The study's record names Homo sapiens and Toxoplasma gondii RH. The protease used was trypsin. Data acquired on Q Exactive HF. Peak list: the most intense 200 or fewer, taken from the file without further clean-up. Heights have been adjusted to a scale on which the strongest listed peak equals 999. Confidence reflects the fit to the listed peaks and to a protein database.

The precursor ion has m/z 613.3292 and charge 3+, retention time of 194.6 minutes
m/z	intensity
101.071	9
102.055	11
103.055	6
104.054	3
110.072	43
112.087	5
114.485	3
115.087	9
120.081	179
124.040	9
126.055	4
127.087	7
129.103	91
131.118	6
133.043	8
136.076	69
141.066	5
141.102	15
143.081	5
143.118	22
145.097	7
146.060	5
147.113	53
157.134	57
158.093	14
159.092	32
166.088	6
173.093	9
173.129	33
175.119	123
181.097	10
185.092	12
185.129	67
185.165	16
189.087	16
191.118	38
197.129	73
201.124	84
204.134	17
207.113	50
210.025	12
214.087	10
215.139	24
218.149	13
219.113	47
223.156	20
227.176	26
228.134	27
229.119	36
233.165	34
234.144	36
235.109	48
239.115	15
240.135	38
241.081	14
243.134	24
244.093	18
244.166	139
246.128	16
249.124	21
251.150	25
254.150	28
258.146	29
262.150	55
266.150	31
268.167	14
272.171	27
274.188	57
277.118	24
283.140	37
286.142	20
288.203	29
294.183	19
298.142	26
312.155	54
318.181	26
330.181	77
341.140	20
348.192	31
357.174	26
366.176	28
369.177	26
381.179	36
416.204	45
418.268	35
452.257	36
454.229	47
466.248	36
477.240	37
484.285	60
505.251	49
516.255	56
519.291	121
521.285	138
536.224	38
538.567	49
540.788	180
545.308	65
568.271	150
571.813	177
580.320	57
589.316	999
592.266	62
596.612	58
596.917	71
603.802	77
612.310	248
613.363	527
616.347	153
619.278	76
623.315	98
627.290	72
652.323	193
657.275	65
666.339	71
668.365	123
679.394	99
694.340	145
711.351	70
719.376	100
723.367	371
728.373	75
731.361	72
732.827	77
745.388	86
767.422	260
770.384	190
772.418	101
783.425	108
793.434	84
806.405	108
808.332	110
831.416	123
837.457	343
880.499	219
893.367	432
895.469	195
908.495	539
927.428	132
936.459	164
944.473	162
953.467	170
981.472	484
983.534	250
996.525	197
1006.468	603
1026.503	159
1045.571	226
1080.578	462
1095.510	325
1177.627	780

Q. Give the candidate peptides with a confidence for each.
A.
1) ALLSFEPPAEAVEHLSK - 0.99

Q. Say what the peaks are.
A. 102.055 is Imm-E, 110.072 is Imm-H, 120.081 is Imm-F, 129.103 is y1-H2O+, 147.113 is y1+, 157.134 is a2+, 185.129 is b2+, 234.144 is y2+, 266.150 is int(PPA), 298.142 is int(PAE), 348.192 is y6-NH3++, 366.176 is int(VEH), 369.177 is int(PAEA), 484.285 is y4+, 540.788 is y10++, 580.320 is y11-H2O++, 589.316 is y11++, 783.425 is y7+, 837.457 is b8-H2O+, 895.469 is y8-NH3+, 908.495 is b9-H2O+, 983.534 is y9+, 1080.578 is y10+, 1177.627 is y11+